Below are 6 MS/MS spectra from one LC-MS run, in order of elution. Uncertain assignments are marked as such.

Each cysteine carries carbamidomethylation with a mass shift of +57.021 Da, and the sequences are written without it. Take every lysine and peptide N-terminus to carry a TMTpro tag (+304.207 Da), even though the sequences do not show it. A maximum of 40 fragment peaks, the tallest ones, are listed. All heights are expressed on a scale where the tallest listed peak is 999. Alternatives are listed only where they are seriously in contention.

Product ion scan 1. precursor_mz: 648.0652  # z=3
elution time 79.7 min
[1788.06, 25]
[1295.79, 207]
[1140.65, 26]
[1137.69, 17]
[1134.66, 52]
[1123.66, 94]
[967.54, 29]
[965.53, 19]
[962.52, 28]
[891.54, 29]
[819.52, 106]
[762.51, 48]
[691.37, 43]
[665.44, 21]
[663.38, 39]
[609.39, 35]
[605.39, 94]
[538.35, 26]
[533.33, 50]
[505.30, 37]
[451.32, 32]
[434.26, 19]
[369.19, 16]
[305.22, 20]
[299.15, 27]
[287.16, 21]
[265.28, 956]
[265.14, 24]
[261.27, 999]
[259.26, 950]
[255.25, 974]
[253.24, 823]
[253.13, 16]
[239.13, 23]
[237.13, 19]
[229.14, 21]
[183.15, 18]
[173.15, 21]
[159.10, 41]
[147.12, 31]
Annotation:
  451.32 y(1) +K
  538.35 y(2) +S
  609.39 y(3) +A
  819.52 y(5) +PL
  1123.66 b(5)
  305.22 tag ion
Plausible peptides: {"KEAADPLASK": "90%"}
Mods: only the fixed ones

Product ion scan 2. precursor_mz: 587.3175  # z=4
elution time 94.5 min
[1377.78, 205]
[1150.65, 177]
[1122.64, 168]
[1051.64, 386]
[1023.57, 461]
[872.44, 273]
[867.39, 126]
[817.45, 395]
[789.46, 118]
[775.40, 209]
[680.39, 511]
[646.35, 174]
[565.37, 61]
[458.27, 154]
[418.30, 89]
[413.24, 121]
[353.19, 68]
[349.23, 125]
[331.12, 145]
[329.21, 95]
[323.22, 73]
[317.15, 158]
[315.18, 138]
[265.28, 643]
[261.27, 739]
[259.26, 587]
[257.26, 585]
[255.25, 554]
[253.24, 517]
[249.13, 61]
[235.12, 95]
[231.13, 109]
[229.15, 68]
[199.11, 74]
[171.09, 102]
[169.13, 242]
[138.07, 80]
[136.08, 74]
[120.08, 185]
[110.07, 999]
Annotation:
  458.27 y(4)
  646.35 y(6) +ST
  775.40 y(7) +E
  872.44 y(8) +P
  418.30 b(1) +L
  565.37 b(2) +F
  680.39 b(3) +D
  817.45 b(4) +H
  1150.65 b(7) +PHV
  789.46 a(4)
  1122.64 a(7)
  110.07 imm(H)
  120.08 imm(F)
Plausible peptides: {"LFDHPHVLNPPESTPVSR": "99%"}
Mods: only the fixed ones

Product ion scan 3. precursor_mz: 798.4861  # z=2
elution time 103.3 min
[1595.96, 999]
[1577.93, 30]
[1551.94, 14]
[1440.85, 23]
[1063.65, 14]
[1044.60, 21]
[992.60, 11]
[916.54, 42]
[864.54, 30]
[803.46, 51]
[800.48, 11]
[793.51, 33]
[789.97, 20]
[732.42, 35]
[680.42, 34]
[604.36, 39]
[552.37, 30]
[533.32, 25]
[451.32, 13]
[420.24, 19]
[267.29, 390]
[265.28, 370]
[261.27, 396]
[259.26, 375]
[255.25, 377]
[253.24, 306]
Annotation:
  451.32 y(1) +K
  552.37 y(2) +T
  680.42 y(3) +Q
  793.51 y(4) +L
  864.54 y(5) +A
  992.60 y(6) +Q
  1063.65 y(7) +A
  420.24 b(1) +D
  533.32 b(2) +L
  604.36 b(3) +A
  732.42 b(4) +Q
  803.46 b(5) +A
  916.54 b(6) +L
  1044.60 b(7) +Q
  789.97 precursor-NH3++
  1595.96 precursor
Plausible peptides: {"DLAQALQTK": "90%"}
Mods: only the fixed ones

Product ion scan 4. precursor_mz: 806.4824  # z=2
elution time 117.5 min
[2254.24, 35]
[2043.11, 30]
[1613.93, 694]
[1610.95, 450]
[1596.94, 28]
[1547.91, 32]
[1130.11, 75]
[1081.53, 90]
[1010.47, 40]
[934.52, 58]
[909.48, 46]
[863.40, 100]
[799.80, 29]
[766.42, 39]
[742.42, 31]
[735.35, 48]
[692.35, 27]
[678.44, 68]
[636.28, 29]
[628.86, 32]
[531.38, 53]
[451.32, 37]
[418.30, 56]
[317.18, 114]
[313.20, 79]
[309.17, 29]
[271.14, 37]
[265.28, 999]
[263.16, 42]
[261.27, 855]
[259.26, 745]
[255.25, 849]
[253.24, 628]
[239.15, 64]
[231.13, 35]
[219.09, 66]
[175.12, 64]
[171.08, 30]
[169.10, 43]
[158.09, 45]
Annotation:
  451.32 y(1) +K
  766.42 y(4) +AED
  934.52 y(6) +PA
  418.30 b(1) +I
  531.38 b(2) +I
  678.44 b(3) +F
Plausible peptides: {"IIFPAAEDK": "90%"}
Mods: only the fixed ones
Protein's organism: Cricetulus griseus

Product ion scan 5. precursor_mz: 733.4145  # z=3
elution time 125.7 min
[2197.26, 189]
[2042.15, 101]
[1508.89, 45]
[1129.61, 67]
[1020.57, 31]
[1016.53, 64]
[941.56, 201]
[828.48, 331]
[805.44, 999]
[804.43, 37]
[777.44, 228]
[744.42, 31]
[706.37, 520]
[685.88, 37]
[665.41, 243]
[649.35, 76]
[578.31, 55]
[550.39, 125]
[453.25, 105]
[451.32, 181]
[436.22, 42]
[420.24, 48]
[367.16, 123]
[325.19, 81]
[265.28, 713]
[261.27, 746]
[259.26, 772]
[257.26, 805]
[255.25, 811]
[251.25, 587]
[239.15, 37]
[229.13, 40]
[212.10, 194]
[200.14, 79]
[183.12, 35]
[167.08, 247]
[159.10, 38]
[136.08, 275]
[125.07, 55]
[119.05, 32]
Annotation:
  451.32 y(1) +K
  550.39 y(2) +V
  665.41 y(3) +D
  828.48 y(4) +Y
  941.56 y(5) +L
  420.24 b(1) +D
  578.31 b(3) +GT
  649.35 b(4) +A
  706.37 b(5) +G
  805.44 b(6) +V
  1016.53 b(8) +PN
  1129.61 b(9) +L
  777.44 a(6)
  325.19 int. PNL
  453.25 int. PNLQ
  136.08 imm(Y)
Plausible peptides: {"DGTAGVPNLQLYDVK": "99%"}
Mods: only the fixed ones

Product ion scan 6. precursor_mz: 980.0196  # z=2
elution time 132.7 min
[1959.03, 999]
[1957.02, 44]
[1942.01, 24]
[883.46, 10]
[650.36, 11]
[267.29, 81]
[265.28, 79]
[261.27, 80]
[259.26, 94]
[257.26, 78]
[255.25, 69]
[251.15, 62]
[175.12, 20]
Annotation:
  175.12 y(1) +R
  650.36 y(5)
  883.46 b(5)
  1959.03 precursor
Plausible peptides: {"VNMFSPSLEAQYIR": "60%"}

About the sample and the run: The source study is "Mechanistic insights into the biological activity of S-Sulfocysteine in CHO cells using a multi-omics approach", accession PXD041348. Sample species: Cricetulus griseus. Sample conditions: run type: fraction series; strain: CHO-K1 GS; material: cells; extract: tryptic peptides, high pH reversed-phase fraction; fraction: fraction 3. Proteins were subjected to digestion with trypsin. Instrument of acquisition: timsTOF Pro.